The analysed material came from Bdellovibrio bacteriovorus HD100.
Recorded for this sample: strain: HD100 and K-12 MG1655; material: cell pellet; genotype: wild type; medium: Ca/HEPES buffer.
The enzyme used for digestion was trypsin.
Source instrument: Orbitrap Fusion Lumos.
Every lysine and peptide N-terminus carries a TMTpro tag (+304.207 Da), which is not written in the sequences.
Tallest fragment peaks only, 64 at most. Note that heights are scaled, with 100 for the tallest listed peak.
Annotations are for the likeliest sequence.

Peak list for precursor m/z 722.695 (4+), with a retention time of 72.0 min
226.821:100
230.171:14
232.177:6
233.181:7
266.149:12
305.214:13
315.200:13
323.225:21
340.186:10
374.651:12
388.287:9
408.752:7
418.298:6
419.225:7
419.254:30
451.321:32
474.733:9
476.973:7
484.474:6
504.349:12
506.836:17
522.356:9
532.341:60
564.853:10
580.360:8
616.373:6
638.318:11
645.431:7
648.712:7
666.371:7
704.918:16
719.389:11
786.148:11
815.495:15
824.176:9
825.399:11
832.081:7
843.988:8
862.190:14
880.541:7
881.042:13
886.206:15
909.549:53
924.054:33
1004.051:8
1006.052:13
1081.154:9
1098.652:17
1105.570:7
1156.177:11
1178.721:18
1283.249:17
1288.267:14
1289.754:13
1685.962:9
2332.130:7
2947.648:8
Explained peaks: 451.32: y1, 580.36: y2, 506.84: y3 2+, 880.54: y7 2+, 924.05: y8 2+, 616.37: y8 3+, 1178.72: y13 2+, 786.15: y13 3+, 419.25: b1, 532.34: b2, 815.50: b5, 881.04: b11 2+, 504.35: a2, 305.21: tag ion
Peptide call: NLPVSLISAEKDKEK
Probability: 0.99
Explained intensity: 32%; Cleavages seen: 9 of 14; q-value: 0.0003